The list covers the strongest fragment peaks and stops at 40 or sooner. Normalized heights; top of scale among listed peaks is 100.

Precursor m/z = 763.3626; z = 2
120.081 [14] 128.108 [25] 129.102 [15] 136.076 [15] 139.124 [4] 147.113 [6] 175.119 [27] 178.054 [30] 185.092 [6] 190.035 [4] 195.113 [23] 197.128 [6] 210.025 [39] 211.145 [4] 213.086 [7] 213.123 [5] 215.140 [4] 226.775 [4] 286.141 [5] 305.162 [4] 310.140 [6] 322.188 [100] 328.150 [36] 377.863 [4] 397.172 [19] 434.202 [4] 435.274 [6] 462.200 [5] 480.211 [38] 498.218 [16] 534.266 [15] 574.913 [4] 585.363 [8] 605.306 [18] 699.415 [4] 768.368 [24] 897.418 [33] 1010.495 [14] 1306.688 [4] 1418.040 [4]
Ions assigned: y1 at 175.119, y2 at 322.188, y4 at 534.266, y5 at 605.306, y6 at 768.368, y7 at 897.418, y8 at 1010.495, b2 at 213.123, b3 at 328.150, y2-NH3 at 305.162, b2-H2O at 195.113, b3-H2O at 310.140, b4-H2O at 397.172, b5-H2O at 498.218, a1 at 128.108, internal PD-CO at 185.092, internal TI-H2O at 197.128, internal PD at 213.086, internal TI at 215.140, Imm-F at 120.081, Imm-Y at 136.076
Proposed peptide: [+42.0106]-LGDSTIEYAPDFR
Reliability: almost certain, 99%
Next best: nothing close
Mods: acetylation on the N-terminus | Calculated monoisotopic mass: 1524.7096 Da | Intensity explained: 68% | Bond coverage: 9 of 12 | Source protein: Dynein axonemal heavy chain 7 (DNAH7, Q8WXX0) | Protein positions: 3066-3078 | Residues the ladder does not order: L1-G2, S4-T5, P10-D11

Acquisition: The biological source of the sample is Homo sapiens. Sample conditions: material: ejaculated spermatozoa. Protein cleavage by trypsin. Note that fragmentation was by HCD.